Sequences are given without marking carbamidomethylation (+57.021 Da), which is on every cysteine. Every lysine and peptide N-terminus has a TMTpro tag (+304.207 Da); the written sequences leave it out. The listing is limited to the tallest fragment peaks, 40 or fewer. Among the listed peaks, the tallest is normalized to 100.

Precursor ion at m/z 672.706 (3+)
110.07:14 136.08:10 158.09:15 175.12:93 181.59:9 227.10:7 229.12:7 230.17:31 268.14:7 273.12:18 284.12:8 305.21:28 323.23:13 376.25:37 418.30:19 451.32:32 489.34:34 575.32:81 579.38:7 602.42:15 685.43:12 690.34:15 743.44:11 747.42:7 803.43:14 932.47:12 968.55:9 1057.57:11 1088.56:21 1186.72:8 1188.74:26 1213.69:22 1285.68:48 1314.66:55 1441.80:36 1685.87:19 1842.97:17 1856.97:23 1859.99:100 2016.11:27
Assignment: LQRPEGVEIDATLDR
Estimated confidence: 99%
Modified residues: only the fixed ones | Formula: C80[13C]7H147N23[15N]2O29 | Theoretical neutral mass: 2015.0972 Da | Explained intensity: 51% | Order taken from the database: Q2-R3, P4-E5, G6-V7, A11-D14
Annotated peaks:
175.12	y1
575.32	y5
690.34	y6
803.43	y7
932.47	y8
1088.56	y10
1314.66	y12
418.30	b1
1213.69	b8
1441.80	b10
158.09	y1-NH3
273.12	y2-NH3
685.43	b3-NH3
968.55	b6-NH3
2016.11	parent
227.10	internal-PE
229.12	internal-VE
284.12	internal-PEG
305.21	intact tag

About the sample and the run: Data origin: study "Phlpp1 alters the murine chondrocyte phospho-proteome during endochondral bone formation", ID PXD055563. Species of origin: Mus musculus. Conditions of this sample: material: chondrocytes; extract: total protein (unenriched); fraction: 07. For digestion, trypsin was used. Measurements were performed with Orbitrap Fusion Lumos as the instrument.